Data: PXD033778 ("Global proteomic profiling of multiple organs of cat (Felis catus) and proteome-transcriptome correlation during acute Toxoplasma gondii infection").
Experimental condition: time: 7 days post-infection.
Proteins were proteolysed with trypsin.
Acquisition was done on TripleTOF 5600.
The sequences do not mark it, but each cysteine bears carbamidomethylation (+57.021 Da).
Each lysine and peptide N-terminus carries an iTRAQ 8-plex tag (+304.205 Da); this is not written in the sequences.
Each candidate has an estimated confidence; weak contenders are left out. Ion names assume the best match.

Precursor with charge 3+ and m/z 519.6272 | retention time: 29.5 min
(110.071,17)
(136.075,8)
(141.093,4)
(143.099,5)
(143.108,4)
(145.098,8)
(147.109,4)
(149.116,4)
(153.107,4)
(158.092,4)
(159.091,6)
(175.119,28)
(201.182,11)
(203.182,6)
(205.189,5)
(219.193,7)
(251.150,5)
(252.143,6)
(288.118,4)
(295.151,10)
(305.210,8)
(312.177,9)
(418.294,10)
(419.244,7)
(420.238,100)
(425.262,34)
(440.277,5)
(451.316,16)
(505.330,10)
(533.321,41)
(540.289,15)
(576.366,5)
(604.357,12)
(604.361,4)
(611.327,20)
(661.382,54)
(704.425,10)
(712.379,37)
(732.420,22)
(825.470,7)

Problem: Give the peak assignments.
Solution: 175.12 = y1, 312.18 = y2, 425.26 = y3, 540.29 = y4, 611.33 = y5, 712.38 = y6, 420.24 = b1, 533.32 = b2, 604.36 = b3, 661.38 = b4, 732.42 = b5, 158.09 = y1-NH3, 295.15 = y2-NH3, 505.33 = a2, 576.37 = a3, 704.43 = a5, 251.15 = int(LH), 288.12 = int(TAD), 110.07 = imm H

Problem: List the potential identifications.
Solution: DIAGALTADLHR [firm, 99%]

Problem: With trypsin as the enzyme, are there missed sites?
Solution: No, none.

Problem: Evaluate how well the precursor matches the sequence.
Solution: theoretical_mz=519.6281; error=-1.8 ppm.